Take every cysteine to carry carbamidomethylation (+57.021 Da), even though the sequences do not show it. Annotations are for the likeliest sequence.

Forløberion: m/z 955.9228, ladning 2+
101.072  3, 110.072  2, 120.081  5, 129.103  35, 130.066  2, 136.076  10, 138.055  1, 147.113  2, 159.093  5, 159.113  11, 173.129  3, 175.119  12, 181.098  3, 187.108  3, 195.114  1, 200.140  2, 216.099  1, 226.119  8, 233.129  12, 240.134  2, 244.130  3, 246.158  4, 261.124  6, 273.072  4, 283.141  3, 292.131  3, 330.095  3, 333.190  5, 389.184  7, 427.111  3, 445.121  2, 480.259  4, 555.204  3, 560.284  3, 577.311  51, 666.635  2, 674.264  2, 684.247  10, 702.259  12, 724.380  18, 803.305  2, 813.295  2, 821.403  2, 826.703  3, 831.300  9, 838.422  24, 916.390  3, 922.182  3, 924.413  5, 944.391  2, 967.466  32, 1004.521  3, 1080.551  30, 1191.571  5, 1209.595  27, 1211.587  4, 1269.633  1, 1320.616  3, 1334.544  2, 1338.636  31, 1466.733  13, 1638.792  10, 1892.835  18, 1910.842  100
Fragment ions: y1 = 175.119, y2 = 246.158, y3 = 333.190, y4 = 480.259, y5 = 577.311, y6 = 724.380, y7 = 838.422, y8 = 967.466, y9 = 1080.551, y10 = 1209.595, y11 = 1338.636, y12 = 1466.733, y14 = 1638.792, b2 = 273.072, b3 = 330.095, b4 = 445.121, b6 = 702.259, b7 = 831.300, b8 = 944.391, b11 = 1334.544, y5-NH3 = 560.284, y7-NH3 = 821.403, y11-H2O = 1320.616, b4-H2O = 427.111, b5-H2O = 555.204, b6-H2O = 684.247, b7-H2O = 813.295, a6 = 674.264, a7 = 803.305, a8 = 916.390, prec = 1910.842, DK internal = 244.130, imm(F) = 120.081
Proposed sequence: (fo)-EDGDKEELENFPFSAR
Assignment confidence: 90%
Mods: formylation on the N-terminus | Elemental formula: C82H119N21O32 | Monoisotopic mass: 1909.8330 Da | Mass error: -1.0 ppm | Bond coverage: 14 of 15 | Protein: Sodium stibogluconate resistance protein (Tb07.27E10.660, Q57ZF5) | Protein positions: 323-338 | Taxon: Trypanosoma brucei | Order not fixed by the main ion series: E1-D2

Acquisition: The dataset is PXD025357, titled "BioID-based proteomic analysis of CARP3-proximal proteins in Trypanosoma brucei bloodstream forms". This one is from Trypanosoma brucei. Conditions of this sample: material: cells; time: bloodstream form. The proteins were cleaved with trypsin. The instrument in this experiment was Q Exactive. Peaks come from MaxQuant's processed lists, in which most multiply charged fragments are given as 1+.